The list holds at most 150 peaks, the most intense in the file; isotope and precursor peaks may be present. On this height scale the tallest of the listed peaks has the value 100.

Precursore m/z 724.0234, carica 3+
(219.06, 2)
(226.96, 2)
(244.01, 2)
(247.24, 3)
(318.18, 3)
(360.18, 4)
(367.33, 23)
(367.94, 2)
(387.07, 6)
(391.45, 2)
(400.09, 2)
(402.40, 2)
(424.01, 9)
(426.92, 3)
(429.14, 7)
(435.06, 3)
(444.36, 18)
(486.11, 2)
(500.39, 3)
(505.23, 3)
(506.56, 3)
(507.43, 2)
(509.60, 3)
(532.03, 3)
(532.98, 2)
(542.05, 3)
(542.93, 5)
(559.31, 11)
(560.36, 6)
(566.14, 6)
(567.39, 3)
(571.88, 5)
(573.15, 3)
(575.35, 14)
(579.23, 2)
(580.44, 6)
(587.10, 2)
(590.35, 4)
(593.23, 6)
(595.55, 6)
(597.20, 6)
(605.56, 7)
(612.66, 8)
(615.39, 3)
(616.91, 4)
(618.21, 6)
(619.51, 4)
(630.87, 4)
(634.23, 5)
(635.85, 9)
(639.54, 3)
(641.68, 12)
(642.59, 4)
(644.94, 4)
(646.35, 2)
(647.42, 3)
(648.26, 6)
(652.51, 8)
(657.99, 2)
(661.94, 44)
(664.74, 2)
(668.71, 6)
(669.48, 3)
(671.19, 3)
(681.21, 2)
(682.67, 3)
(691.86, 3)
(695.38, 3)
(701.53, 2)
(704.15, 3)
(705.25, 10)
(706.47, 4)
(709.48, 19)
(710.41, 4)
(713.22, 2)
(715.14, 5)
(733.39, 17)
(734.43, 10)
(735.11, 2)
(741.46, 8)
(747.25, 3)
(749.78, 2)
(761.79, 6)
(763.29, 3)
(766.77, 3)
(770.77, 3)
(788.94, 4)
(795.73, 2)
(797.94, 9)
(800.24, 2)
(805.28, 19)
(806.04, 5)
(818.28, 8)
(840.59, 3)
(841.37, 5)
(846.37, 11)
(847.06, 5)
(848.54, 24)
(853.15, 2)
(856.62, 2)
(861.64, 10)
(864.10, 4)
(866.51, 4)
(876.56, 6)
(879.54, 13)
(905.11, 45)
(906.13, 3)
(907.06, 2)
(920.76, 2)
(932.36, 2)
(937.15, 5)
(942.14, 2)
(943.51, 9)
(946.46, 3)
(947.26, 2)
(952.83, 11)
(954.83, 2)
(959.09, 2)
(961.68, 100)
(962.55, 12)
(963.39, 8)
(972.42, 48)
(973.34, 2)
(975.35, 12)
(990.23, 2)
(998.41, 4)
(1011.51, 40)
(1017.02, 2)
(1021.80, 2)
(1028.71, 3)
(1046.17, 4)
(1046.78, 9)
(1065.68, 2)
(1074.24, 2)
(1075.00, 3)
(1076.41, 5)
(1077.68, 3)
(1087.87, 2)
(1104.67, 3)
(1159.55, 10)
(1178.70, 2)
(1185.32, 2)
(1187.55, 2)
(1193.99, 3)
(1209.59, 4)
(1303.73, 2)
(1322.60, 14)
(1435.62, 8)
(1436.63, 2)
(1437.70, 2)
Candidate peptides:
1. ILADYIDKNIYEC(cam)DPTAR 0.99
PTMs: carbamidomethylation on C13
Molecular formula: C95H148N24O32S
Calculated monoisotopic mass: 2169.0412 Da
Error: +3.3 ppm
Cleavages seen: 7 of 17
Species: Anaerotignum neopropionicum
Neutral mass: 2169.048 Da
Residues the ladder does not order: A3-D4, Y5-N9, E12-C13, P15-R18
Matched peaks:
444.36,y4
559.31,y5
661.94,b11++
848.54,y7
879.54,y14++
972.42,y16++
1011.51,y8
1046.78,b9
1159.55,b10
1322.60,b11

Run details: The study's record names Acetobacterium wieringae and Anaerotignum neopropionicum DSM 3847. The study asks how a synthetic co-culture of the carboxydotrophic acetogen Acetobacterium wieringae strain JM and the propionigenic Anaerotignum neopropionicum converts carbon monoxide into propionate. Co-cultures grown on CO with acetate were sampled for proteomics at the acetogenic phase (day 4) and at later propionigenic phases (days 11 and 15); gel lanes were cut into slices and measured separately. Recorded for this sample: strain: Acetobacterium wieringae strain JM + Anaerotignum neopropionicum DSM 3847; material: cell pellet; treatment: carbon monoxide with 20 mM acetate; medium: basal medium with 1 mM formate, 0.1 g/L yeast extract, 20 mM acetate, CO/N2/CO2 (50:30:20) headspace; time: day 15; extract: SDS lysate, in-gel trypsin digest; fraction: gel slice 1. Protease used: trypsin. These are CID spectra acquired on LTQ Orbitrap. MS2 resolution: low (0.5 m/z tolerance).